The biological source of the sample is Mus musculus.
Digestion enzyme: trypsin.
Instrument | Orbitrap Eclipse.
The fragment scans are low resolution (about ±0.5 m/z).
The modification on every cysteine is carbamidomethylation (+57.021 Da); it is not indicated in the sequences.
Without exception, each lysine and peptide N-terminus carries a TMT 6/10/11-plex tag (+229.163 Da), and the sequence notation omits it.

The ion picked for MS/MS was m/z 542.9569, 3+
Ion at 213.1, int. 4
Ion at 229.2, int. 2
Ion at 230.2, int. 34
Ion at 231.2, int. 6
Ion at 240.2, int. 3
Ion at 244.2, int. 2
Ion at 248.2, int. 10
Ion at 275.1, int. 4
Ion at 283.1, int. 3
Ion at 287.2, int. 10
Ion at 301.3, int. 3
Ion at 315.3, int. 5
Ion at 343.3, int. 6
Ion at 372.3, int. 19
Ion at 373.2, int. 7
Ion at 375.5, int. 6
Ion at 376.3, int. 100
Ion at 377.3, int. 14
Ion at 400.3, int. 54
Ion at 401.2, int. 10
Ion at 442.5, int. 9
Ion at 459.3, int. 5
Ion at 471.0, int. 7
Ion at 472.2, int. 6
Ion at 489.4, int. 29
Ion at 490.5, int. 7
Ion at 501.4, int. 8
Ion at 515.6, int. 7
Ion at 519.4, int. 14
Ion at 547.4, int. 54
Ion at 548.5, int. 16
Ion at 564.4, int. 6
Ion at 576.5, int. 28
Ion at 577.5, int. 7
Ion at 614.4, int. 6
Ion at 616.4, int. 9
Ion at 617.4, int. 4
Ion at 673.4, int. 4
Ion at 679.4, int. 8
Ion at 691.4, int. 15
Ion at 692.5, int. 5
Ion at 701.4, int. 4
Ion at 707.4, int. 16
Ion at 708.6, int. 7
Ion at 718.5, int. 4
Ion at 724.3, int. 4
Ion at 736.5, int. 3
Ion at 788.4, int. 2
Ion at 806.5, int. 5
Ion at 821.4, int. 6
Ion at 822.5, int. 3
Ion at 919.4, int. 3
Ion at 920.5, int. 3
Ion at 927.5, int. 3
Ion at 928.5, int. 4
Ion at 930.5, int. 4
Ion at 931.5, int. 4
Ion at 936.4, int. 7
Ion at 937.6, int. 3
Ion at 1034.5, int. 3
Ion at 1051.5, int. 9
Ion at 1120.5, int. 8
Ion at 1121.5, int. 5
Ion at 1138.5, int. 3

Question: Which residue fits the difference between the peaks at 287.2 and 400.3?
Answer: The spacing comes out at 113.1. That corresponds to leucine or isoleucine (L/I), residue mass 113.1.

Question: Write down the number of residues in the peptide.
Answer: It has 10 residues.

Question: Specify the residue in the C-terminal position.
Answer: K = lysine.

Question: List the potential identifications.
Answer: GIFCNDDSIK [very strong, 99%]

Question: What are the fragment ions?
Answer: y1 = 376.3 | b2 = 400.3 | b3 = 547.4 | y2 = 489.4 | y3 = 576.5 | a2 = 372.3 | b4 = 707.4 | b3 isotope = 548.5 | y4 = 691.4 | a3 = 519.4 | y1 isotope = 377.3 | b1 = 287.2 | b2 isotope = 401.2 | b7 = 1051.5 | a4 = 679.4 | b8-H2O = 1120.5 | y2 isotope = 490.5 | y3 isotope = 577.5 | b6 = 936.4 | b5 = 821.4 | y8²⁺ = 614.4 | y5 = 806.5 | y4 isotope = 692.5 | y4-H2O = 673.4 | b6-NH3 = 919.4 | b5 isotope = 822.5 | b8 = 1138.5 | b6 isotope = 937.6

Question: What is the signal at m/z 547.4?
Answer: It is b3 at m/z 547.4: the first 3 residues (GIF), charge 1+.

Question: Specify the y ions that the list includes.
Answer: y1, y2, y3, y4, y5 and y8.

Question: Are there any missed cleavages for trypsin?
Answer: None.

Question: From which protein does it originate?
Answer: Phospholipid phosphatase 1 (Plpp1, Q61469), residues 37 to 46.